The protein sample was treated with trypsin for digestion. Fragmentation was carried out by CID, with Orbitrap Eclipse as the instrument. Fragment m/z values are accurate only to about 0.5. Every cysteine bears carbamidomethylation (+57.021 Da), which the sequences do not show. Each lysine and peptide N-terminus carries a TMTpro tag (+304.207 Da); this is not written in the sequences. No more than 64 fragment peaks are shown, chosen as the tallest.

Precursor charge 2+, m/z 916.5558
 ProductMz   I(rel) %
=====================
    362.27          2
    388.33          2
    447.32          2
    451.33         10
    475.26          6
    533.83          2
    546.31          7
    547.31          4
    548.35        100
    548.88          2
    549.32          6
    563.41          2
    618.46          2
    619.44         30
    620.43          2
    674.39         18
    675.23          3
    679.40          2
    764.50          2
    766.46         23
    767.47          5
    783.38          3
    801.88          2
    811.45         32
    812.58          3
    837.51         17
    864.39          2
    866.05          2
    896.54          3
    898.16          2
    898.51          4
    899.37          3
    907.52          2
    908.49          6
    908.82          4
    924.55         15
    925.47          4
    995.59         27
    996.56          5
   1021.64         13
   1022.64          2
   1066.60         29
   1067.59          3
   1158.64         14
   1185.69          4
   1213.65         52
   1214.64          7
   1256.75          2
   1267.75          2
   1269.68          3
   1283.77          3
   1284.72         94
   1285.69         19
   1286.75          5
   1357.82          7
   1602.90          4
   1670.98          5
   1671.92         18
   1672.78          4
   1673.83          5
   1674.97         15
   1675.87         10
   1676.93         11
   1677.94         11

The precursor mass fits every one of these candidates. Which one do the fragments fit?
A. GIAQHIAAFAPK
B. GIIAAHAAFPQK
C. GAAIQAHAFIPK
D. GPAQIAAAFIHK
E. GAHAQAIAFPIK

A fits best. b and y ions matched to peaks: 22 for A, 5 for B, 4 for C, 2 for D and 2 for E.

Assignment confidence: 0.99
What each peak is: 362.27: b1 | 447.32: a2 | 451.33: y1 | 475.26: b2 | 546.31: b3 | 548.35: y2 | 619.44: y3 | 620.43: y3 13C | 674.39: b4 | 675.23: b4 13C | 766.46: y4 | 767.47: y4 13C | 783.38: a5 | 811.45: b5 | 812.58: b5 13C | 837.51: y5 | 896.54: a6 | 908.49: y6 | 924.55: b6 | 925.47: b6 13C | 995.59: b7 | 996.56: b7 13C | 1021.64: y7 | 1022.64: y7 13C | 1066.60: b8 | 1067.59: b8 13C | 1158.64: y8 | 1185.69: a9 | 1213.65: b9 | 1214.64: b9 13C | 1256.75: a10 | 1267.75: b10-17 | 1269.68: y9-17 | 1284.72: b10 | 1285.69: b10 13C | 1357.82: y10